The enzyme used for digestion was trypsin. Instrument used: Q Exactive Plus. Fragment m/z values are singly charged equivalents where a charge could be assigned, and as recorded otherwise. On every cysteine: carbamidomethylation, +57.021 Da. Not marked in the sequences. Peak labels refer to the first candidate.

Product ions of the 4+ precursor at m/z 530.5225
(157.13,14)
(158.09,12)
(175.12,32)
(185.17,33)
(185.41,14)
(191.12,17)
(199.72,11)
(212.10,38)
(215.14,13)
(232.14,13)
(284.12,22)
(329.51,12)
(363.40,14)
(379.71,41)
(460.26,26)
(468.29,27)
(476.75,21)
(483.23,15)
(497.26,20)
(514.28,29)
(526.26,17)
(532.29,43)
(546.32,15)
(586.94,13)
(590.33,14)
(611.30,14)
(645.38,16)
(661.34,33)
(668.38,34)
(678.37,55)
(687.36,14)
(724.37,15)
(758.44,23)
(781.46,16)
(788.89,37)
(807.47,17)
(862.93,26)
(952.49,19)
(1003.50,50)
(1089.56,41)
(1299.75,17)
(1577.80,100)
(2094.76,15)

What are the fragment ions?
mz,ion
175.12,y1
232.14,y2
611.30,y5
952.49,y8
476.75,y8^2+
1089.56,y9
497.26,y13^3+
788.89,y14^2+
526.26,y14^3+
1003.50,y18^2+
687.36,b7
158.09,y1-NH3

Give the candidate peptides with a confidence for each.
LPNAFSGTELHDLLQNHGR
Reliability: almost certain

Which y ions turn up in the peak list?
y1, y2, y5, y8, y9, y13, y14 and y18.

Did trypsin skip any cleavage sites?
It has none.

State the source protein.
Cysteine hydrolase (sttH_2, A0A072ZIR4), residues 104 to 122; number of other genes with the same peptide: 5.

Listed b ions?
b7.